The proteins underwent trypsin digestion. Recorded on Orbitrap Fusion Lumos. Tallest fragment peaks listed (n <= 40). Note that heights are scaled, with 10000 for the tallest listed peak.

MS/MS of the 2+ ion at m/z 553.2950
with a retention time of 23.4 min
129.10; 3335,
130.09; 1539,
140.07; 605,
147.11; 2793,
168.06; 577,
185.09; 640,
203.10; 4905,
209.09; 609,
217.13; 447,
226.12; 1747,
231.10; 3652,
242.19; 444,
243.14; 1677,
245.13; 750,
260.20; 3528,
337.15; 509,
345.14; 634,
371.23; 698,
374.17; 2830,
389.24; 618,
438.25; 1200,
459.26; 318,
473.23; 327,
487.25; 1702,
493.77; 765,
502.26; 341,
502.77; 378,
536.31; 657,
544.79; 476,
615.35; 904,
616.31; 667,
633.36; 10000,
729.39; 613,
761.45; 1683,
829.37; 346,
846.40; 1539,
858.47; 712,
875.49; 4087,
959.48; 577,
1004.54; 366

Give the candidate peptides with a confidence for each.
TENKPFELK
Conf.: 99%

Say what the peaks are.
y1-H2O 129.10, y1-NH3 130.09, y1 147.11, a2 203.10, internal PF-CO 217.13, b2 231.10, y2-H2O 242.19, internal NK 243.14, internal PF 245.13, y2 260.20, b3 345.14, y3-H2O 371.23, internal PFE 374.17, y3 389.24, y7++ 438.25, b4 473.23, internal PFEL 487.25, y8-H2O++ 493.77, internal KPFE 502.26, y8++ 502.77, y4 536.31, p-NH3++ 544.79, y5-H2O 615.35, y5 633.36, y6 761.45, b7-NH3 829.37, b7 846.40, y7-NH3 858.47, y7 875.49, b8 959.48, y8 1004.54

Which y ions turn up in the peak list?
y1, y2, y3, y4, y5, y6, y7 and y8.

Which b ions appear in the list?
b2, b3, b4, b7 and b8.